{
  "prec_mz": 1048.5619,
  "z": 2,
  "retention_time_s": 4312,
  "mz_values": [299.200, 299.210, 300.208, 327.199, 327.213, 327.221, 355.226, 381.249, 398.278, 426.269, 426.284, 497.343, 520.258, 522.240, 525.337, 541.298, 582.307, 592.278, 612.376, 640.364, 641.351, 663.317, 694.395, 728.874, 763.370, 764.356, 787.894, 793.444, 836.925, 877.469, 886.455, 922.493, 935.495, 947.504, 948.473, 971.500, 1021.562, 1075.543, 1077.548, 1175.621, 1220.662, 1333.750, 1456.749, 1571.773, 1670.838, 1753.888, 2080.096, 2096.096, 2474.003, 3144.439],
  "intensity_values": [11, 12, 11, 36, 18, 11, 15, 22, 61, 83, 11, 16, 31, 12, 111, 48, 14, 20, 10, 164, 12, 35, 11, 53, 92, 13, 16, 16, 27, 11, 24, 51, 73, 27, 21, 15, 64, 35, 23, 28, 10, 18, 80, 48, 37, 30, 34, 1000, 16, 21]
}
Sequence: GVAVVVDPGQVQAITAANGMAK (good, 90%)
Intensity explained: 74%
Bonds covered: 10 of 21
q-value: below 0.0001
Peak annotations: p = 2096.096, b7 = 640.364, b6 = 525.337, y8 = 763.370, b5 = 426.269, y15 = 1456.749, b11 = 1021.562, y15++ = 728.874, b10 = 922.493, y16 = 1571.773, y17 = 1670.838, b4 = 327.199, y11 = 1075.543, y5 = 520.258, y10 = 947.504, b14 = 1333.750, a6 = 497.343, b13 = 1220.662

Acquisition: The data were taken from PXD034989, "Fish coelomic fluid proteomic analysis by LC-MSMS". Digested with trypsin. Instrument: timsTOF Pro.